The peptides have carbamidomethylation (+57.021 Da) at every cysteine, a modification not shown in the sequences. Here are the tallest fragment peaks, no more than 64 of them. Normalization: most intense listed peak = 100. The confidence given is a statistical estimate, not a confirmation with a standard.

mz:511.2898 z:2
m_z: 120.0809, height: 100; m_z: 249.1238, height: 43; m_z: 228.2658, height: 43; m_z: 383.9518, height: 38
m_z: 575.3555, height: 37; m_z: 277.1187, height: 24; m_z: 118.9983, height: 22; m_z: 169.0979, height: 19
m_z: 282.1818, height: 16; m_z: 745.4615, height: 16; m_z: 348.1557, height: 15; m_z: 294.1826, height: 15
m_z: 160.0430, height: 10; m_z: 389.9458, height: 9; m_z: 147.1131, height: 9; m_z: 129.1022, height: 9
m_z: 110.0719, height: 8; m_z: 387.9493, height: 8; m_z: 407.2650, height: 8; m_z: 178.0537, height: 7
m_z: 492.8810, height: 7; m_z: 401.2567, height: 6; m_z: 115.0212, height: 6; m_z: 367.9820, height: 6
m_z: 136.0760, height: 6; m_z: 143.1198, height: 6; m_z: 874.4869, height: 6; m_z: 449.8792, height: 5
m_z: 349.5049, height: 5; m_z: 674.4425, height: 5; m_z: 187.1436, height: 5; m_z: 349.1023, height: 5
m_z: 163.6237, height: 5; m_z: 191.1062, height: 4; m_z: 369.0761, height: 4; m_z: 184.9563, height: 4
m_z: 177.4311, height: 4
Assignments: y1 (147.1131); y2 (294.1826); y3 (407.2650); y5 (575.3555); y7 (745.4615); b2 (277.1187); b3 (348.1557); y1-H2O (129.1022); a2 (249.1238); int(PA) (169.0979); int(PAI) (282.1818); Imm-F (120.0809)
Ranking:
1. FEAVPAIFK (99%)
Modifications: none
Chemical formula: C51H76N10O12
Calculated monoisotopic mass: 1020.5644 Da
Backbone bonds with an ion: 6 of 8
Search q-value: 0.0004

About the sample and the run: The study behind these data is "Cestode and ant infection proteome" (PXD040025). Sample species: Temnothorax nylanderi. Digested with trypsin. Spectra were acquired by HCD fragmentation; the instrument was Q Exactive HF.